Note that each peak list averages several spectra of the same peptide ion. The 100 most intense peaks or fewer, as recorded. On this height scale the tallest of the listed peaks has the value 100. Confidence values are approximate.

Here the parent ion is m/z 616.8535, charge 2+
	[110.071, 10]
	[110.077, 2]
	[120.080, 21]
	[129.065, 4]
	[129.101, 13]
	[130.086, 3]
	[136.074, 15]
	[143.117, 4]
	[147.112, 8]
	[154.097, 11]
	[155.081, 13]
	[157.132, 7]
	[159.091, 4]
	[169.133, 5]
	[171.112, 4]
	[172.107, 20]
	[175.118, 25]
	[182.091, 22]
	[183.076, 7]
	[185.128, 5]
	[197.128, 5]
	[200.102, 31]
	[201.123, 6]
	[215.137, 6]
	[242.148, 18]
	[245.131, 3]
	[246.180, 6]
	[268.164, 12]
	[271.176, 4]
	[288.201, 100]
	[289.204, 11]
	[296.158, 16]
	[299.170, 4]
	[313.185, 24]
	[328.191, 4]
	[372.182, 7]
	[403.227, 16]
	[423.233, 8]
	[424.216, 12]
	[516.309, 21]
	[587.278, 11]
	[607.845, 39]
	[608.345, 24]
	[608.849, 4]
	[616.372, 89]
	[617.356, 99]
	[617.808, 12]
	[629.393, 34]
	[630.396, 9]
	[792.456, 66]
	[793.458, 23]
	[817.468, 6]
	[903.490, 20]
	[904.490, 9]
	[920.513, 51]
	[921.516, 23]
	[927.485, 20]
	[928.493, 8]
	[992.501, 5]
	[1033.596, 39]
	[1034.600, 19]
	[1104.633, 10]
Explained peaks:
136.074: Imm-Y
157.132: int. AI-CO
172.107: a2+
175.118: y1+
182.091: b2-H2O+
183.076: b2-NH3+
185.128: int. AI
200.102: b2+
242.148: int. IQ
271.176: y2-NH3+
288.201: y2+
289.204: y2+ isotope
296.158: b3-NH3+
313.185: b3+
403.227: y3+
423.233: b4-H2O+
424.216: b4-NH3+
516.309: y4+
587.278: b5-NH3+
607.845: parent-H2O++
608.345: parent-H2O++ isotope
608.849: parent-H2O++ 2nd isotope
629.393: y5+
630.396: y5+ isotope
792.456: y6+
793.458: y6+ isotope
903.490: y7-NH3+
904.490: y7-NH3+ isotope
920.513: y7+
921.516: y7+ isotope
927.485: b8-H2O+
928.493: b8-H2O+ isotope
1033.596: y8+
1034.600: y8+ isotope
1104.633: y9+
Top candidate: QAIQYLLDLR
P(correct): 0.99
Elemental formula: C56H93N15O16
Monoisotopic mass: 1231.6925 Da
Matched intensity: 68%
Protein match: HTH-type transcriptional regulator AscG (ascG, P24242)
Protein positions: 108-117
Taxon: Escherichia coli
Residues the ladder does not order: none

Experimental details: The sample was sourced from Escherichia coli. The data were collected using HCD fragmentation.